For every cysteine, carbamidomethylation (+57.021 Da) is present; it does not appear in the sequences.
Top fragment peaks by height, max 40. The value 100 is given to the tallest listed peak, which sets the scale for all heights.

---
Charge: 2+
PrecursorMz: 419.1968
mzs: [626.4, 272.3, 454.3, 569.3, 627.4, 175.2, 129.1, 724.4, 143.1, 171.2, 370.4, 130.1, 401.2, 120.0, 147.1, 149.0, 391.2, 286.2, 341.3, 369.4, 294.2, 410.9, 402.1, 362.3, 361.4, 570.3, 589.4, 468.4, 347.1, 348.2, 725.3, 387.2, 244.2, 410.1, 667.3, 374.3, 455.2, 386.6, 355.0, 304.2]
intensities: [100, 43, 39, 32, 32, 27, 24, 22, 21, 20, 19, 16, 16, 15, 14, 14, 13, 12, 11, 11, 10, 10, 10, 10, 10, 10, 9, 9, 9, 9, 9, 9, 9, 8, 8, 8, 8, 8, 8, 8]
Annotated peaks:
175.2: y_1 +R
272.3: y_2 +P
667.3: y_5 +DLS(+79.97)
724.4: y_6 +G
171.2: b_2 +LG
286.2: b_3 +D
341.3: y_3-H3PO4
454.3: y_4-H3PO4
569.3: y_5-H3PO4
626.4: y_6-H3PO4
143.1: a_2
370.4: prec-H3PO4++
455.2: y_4-H3PO4 isotope
570.3: y_5-H3PO4 isotope
627.4: y_6-H3PO4 isotope
725.3: y_6 isotope
Best hit: LGDLS(+79.97)PR
Match confidence: 80%
Other contenders: LGDPS(+79.97)LR - 5%

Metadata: The sample derives from Homo sapiens. The sample: material: formalin-fixed paraffin-embedded brain tissue; clinical group: normal brain. Instrument for these spectra: Orbitrap Fusion Lumos. Fragments were measured at unit resolution, so match them within 0.5 m/z.